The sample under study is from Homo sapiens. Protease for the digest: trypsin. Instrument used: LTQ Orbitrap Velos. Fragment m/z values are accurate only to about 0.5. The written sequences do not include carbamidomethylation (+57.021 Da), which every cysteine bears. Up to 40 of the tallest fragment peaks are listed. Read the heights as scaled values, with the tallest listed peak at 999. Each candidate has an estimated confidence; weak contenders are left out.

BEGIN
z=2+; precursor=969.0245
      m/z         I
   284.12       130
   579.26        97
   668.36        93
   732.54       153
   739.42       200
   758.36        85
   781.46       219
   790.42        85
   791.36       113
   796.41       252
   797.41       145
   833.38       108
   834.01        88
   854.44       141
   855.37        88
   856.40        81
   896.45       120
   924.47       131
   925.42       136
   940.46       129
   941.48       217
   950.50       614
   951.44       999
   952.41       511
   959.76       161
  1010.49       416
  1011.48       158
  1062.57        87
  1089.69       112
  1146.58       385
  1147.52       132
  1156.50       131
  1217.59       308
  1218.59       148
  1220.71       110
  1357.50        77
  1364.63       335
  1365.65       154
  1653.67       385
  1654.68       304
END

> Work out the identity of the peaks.
284.12 is y2 +VR(+10) | 668.36 is y6 | 781.46 is y7 +L | 896.45 is y8 +D | 1010.49 is y9 +N | 1146.58 is y10 +K(+8) | 1217.59 is y11 +A | 1364.63 is y12 +F | 732.54 is y13++ +V | 790.42 is y14++ +D | 833.38 is y15++ +S | 791.36 is b8 | 1156.50 is b11 +K(+8)ND | 1653.67 is b16 | 579.26 is y5-H2O | 959.76 is prec-H2O++ | 1011.48 is y9 isotope | 1147.52 is y10 isotope | 1218.59 is y11 isotope | 1365.65 is y12 isotope | 1654.68 is b16 isotope

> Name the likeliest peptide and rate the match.
- TGISDVFAK(+8)NDLAVVDVR(+10) (prob. 0.99)

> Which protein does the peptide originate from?
Nucleolin (NCL, P19338), residues 325 to 342.